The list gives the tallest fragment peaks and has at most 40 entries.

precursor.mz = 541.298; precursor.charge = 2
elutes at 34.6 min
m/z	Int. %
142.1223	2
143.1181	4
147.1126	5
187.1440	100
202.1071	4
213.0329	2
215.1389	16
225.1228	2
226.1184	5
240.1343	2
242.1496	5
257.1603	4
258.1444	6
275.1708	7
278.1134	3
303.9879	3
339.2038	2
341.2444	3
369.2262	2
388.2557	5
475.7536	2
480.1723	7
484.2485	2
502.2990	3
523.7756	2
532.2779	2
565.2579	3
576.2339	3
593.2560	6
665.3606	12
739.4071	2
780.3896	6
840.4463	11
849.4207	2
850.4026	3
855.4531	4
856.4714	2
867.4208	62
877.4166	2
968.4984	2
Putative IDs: {"IQTYLQSTK": "more likely than not, 70%"}
Precursor neutral mass: 1080.581 Da
Marked peaks:
y7: 840.4463
b2: 242.1496
y1: 147.1126
b2-NH3: 225.1228
y8-H2O(2+): 475.7536
y8: 968.4984

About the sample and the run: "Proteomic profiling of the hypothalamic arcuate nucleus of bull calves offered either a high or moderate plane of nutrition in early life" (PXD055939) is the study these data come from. Organism of origin: Bos taurus. Experimental condition: material: hypothalamic arcuate nucleus. Protease for the digest: trypsin. The instrument was Q Exactive HF, and the fragmentation method was HCD.